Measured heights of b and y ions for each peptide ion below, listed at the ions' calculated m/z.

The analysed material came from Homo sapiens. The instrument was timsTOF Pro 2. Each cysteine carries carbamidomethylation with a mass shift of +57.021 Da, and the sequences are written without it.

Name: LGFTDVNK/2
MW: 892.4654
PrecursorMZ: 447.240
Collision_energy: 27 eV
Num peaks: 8
261.16 49 y2
318.18 41 b3
360.22 31 y3
475.25 17 y4
534.26 8 b5
576.30 100 y5
723.37 47 y6
780.39 33 y7

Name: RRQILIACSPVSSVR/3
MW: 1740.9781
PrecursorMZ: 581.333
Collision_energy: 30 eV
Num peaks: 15
277.68 27 b4(2+)
334.22 26 b5(2+)
426.28 43 b7(2+)
448.25 29 y4
547.32 13 y5
549.81 26 b9(2+)
554.35 63 b4
644.37 50 y6
647.87 100 b11(2+)
691.39 13 b12(2+)
731.40 56 y7
734.91 28 b13(2+)
891.44 33 y8
962.47 66 y9
1075.56 40 y10

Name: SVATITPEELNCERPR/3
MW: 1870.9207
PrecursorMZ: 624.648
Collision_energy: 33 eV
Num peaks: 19
187.11 17 b2
272.17 20 y2
416.20 40 y6(2+)
472.74 17 y7(2+)
537.26 17 y8(2+)
573.32 7 b6
601.78 33 y9(2+)
650.31 42 y10(2+)
700.83 100 y11(2+)
717.35 17 y5
757.38 62 y12(2+)
799.42 27 b8
807.90 39 y13(2+)
843.42 38 y14(2+)
944.47 15 y7
1073.52 16 y8
1155.59 26 b11
1202.56 8 y9
1299.61 7 y10

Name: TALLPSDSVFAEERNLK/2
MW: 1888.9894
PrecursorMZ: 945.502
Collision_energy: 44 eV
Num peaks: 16
286.18 100 b3
374.24 32 y3
399.26 29 b4
496.31 92 b5
530.34 29 y4
583.34 57 b6
659.38 16 y5
785.40 32 b8
788.43 28 y6
859.46 17 y7
1006.53 14 y8
1031.54 38 b10
1105.60 14 y9
1192.63 32 y10
1491.74 47 y13
1604.83 14 y14